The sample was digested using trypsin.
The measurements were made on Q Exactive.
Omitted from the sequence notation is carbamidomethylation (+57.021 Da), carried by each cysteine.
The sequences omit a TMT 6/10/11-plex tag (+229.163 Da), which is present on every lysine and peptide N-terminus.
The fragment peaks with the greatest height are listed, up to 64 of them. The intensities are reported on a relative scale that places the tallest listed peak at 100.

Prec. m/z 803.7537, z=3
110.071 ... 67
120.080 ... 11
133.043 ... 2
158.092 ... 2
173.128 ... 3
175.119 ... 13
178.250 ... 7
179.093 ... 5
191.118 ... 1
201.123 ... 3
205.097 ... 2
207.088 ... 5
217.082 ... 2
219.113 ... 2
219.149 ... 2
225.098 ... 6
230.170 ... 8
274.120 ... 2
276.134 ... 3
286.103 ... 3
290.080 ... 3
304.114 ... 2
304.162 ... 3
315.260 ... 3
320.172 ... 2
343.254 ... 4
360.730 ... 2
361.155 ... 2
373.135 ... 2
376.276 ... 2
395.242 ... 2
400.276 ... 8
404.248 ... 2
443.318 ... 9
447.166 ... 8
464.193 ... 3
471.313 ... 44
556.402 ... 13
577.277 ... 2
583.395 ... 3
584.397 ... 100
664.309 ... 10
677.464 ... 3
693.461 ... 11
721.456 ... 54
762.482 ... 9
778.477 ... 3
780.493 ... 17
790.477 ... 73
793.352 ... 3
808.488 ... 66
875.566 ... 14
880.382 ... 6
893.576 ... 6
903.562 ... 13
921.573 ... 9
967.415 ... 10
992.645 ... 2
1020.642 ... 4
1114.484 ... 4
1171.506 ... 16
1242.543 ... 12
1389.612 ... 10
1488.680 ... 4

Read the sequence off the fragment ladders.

The precursor appears at m/z 803.7537 with charge 3+; its neutral mass is 2408.239 Da.

y ladder, read from the C-terminal end, beginning with water plus a proton (19.018):
y1 175.119: +156.101 = R
y2 304.162: +129.043 = E
y3 464.193: +160.031 = C(+57.02)
y4 577.277: +113.084 = L/I
y5 664.309: +87.032 = S
y6 793.352: +129.043 = E
y7 880.382: +87.030 = S
y8 967.415: +87.033 = S
y9 1114.484: +147.069 = F
y10 1171.506: +57.022 = G
y11 1242.543: +71.037 = A
y12 1389.612: +147.069 = F
y13 1488.680: +99.068 = V
Subtract the last y ion from the whole peptide (MH+): 920.57 = a stretch that the mass alone does not identify

b series, N-terminal residue first, counted from a proton (1.007):
b1 343.254: +342.247 = L/I with the terminal +229.16
b2 400.276: +57.022 = G
b3 471.313: +71.037 = A
b4 584.397: +113.084 = L/I
b5 721.456: +137.059 = H
b6 808.488: +87.032 = S
b7 921.573: +113.085 = L/I
b8 1020.642: +99.069 = V

The peptide comes out as IGALHSIVFAGFSSESLCER, calculated mass 2408.236 Da. Note that the steps do not separate L from I.

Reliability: secure
Labelled peaks:
- y_1, 175.119
- y_2, 304.162
- y_3, 464.193
- y_4, 577.277
- y_5, 664.309
- y_6, 793.352
- y_7, 880.382
- y_8, 967.415
- y_9, 1114.484
- y_10, 1171.506
- y_11, 1242.543
- y_12, 1389.612
- y_13, 1488.680
- b_1, 343.254
- b_2, 400.276
- b_3, 471.313
- b_4, 584.397
- b_5, 721.456
- b_6, 808.488
- b_7, 921.573
- b_8, 1020.642
- y_1-17, 158.092
- y_3-17, 447.166
- b_6-18, 790.477
- b_7-18, 903.562
- a_1, 315.260
- a_3, 443.318
- a_4, 556.402
- a_5, 693.461
- a_6, 780.493
- a_7, 893.576
- a_8, 992.645
- internal SI-28, 173.128
- internal FA-28, 191.118
- internal SI, 201.123
- internal GF, 205.097
- internal HS-18, 207.088
- internal SE, 217.082
- internal FA, 219.113
- internal HS, 225.098
- internal LC, 274.120
- internal FAG, 276.134
- internal SSE-18, 286.103
- internal CE, 290.080
- internal SSE, 304.114
- internal SLC, 361.155
- Imm-H, 110.071
- Imm-F, 120.080
- Imm-C(cam), 133.043
- tag ion, 230.170